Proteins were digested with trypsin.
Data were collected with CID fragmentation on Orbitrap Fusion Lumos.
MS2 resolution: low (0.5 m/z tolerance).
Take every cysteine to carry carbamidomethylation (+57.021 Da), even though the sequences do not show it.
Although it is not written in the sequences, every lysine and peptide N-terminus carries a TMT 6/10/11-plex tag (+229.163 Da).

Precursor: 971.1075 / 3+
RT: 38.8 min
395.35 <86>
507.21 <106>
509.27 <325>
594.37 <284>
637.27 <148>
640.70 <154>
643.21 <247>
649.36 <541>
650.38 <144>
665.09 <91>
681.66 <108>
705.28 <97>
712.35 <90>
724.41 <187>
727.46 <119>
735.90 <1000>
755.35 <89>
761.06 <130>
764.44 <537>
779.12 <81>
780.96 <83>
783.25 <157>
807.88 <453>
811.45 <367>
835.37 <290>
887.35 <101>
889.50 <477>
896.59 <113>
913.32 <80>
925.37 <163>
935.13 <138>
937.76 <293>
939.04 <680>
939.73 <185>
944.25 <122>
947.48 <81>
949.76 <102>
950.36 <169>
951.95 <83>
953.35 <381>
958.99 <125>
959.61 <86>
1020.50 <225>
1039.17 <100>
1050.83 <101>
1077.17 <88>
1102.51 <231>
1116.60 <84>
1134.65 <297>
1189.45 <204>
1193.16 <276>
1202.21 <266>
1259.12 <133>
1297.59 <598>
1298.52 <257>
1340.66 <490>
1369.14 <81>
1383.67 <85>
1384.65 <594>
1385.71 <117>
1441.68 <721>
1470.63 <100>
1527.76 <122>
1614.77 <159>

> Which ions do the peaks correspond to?
395.35 y3, 509.27 y5, 637.27 y6, 724.41 y7, 811.45 y8, 1102.51 y10, 1189.45 y11, 1470.63 y14, 735.90 y14 2+, 1527.76 y15, 764.44 y15 2+, 1614.77 y16, 807.88 y16 2+, 889.50 y17 2+, 1039.17 y20 2+, 507.21 b2, 594.37 b3, 835.37 b6, 1020.50 b8, 1134.65 b9, 1297.59 b10, 649.36 b10 2+, 1384.65 b11, 1441.68 b12, 1202.21 b21 2+, 1259.12 b23 2+, 1340.66 b24 2+, 1369.14 b25 2+, 755.35 y15-H2O 2+, 1116.60 b9-H2O, 761.06 b13-H2O 2+, 896.59 b16-H2O 2+, 1193.16 b21-H2O 2+, 1298.52 b10 M+1, 1385.71 b11 M+1

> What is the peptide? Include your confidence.
- YNSPGSGQNYSGPPSSYQSSQGGYGR, almost certain, 99%

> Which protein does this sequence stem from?
Interleukin enhancer-binding factor 3 (ILF3, Q12906), residues 858 to 883.

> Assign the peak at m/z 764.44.
Assignment for m/z 764.44: y15 2+, i.e. the last 15 residues (GPPSSYQSSQGGYGR), charge 2+.

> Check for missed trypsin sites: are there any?
No missed cleavages.